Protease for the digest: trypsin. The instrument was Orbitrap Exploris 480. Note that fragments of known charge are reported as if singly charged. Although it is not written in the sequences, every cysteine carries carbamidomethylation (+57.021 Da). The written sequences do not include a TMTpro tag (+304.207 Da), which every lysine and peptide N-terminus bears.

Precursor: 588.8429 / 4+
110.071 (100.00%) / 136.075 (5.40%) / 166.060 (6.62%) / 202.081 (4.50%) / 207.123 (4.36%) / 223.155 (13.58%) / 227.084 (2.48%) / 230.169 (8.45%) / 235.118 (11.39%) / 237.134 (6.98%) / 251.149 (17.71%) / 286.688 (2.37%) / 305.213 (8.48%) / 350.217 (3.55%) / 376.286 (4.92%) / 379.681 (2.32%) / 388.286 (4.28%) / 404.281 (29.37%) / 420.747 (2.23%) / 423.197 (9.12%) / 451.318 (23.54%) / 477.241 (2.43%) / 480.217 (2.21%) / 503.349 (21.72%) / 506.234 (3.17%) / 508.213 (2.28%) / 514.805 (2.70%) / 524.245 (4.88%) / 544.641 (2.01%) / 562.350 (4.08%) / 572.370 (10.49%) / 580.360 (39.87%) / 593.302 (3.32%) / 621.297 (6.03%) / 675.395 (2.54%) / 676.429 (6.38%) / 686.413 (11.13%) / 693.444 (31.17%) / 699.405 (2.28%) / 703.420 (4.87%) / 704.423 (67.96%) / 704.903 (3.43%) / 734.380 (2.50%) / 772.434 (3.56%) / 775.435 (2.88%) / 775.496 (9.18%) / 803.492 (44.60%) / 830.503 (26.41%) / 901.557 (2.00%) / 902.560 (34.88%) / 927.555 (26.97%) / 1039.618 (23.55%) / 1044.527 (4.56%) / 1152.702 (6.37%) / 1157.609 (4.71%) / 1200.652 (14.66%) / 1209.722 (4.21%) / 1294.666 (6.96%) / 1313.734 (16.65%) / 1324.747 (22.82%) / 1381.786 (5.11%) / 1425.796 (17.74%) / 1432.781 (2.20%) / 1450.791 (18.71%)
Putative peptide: VVSNVVHLGDTPHLEK (secure, 99%)
Mods: only the fixed ones | Elemental formula: C93[13C]14H176N24[15N]4O30 | Bond coverage: 14 of 15 | Order taken from the database: S3-N4
Identified fragments: 110.071 (immonium H), 704.423 (b4), 803.492 (b5), 580.360 (y2), 902.560 (b6), 693.444 (y3), 404.281 (b1), 927.555 (y5), 830.503 (y4), 1039.618 (b7), 451.318 (y1), 1324.747 (b10), 503.349 (b2), 1450.791 (y10), 1425.796 (b11), 251.149 (internal HL), 1313.734 (y9), 1200.652 (y8), 223.155 (internal HL-CO), 235.118 (internal PH), 686.413 (b4-H2O), 572.370 (b3-H2O), 775.496 (a5), 423.197 (internal HLGD), 305.213 (cleaved tag), 237.134 (internal VH), 676.429 (a4), 1152.702 (b8), 376.286 (a1), 202.081 (internal SN), 207.123 (internal PH-CO), 1209.722 (b9), 562.350 (y2-H2O), 350.217 (internal VHL), 775.435 (y11^2), 514.805 (y6^2), 477.241 (internal PHLE), 1432.781 (y10-H2O)